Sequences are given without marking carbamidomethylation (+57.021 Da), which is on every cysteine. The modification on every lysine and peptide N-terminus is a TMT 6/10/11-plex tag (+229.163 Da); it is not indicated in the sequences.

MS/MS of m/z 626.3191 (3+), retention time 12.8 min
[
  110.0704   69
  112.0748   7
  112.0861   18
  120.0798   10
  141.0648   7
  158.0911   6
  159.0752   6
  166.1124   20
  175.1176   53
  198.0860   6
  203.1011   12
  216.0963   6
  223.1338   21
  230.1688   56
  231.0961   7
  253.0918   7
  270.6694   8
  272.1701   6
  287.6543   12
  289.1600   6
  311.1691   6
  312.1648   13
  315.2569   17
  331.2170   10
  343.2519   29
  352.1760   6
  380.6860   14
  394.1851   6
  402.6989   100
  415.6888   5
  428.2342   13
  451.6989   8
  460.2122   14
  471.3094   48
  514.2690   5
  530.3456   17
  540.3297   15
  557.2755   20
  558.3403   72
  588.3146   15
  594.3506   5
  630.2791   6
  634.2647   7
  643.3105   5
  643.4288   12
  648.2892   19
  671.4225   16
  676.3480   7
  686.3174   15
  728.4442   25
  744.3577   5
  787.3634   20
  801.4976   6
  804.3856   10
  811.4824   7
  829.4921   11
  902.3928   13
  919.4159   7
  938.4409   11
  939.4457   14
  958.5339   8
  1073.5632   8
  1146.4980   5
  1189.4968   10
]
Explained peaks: y6++ = 402.6989, b3 = 558.3403, tag ion = 230.1688, y1 = 175.1176, b2 = 471.3094, b1 = 343.2519, b5 = 728.4442, y3++ = 223.1338, y4-NH3 = 557.2755, y2++ = 166.1124, y6-NH3 = 787.3634, immonium R-NH3 = 112.0861, a3 = 530.3456, a1 = 315.2569, b4 = 671.4225, b3-H2O = 540.3297, y5-NH3 = 686.3174, y7++ = 460.2122, y3-NH3 = 428.2342, y7-NH3 = 902.3928, y4++ = 287.6543, a4 = 643.4288, int(TE-CO) = 203.1011, b6 = 829.4921, y2 = 331.2170, y10-NH3 = 1189.4968, y6 = 804.3856, y7-NH3++ = 451.6989, b8 = 1073.5632, b7 = 958.5339, int(GT-H2O) = 141.0648, int(TE) = 231.0961, y7 = 919.4159, b6-H2O = 811.4824, int(QS) = 216.0963, y5++ = 352.1760, a6 = 801.4976, y1-NH3 = 158.0911, int(GT) = 159.0752, y6-NH3++ = 394.1851, int(QS-H2O) = 198.0860
Leading candidate: LQSIGTEN[Deamidated]TEENRR
Chance of being right: 99%
Modified residues: deamidation on N8 | Error: -7.2 ppm | Share of listed intensity explained: 75% | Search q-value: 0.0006 | Measured neutral mass: 1875.935 Da | Residues the ladder does not order: none

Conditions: Proteins were proteolysed with trypsin. Tandem mass spectra were obtained by HCD.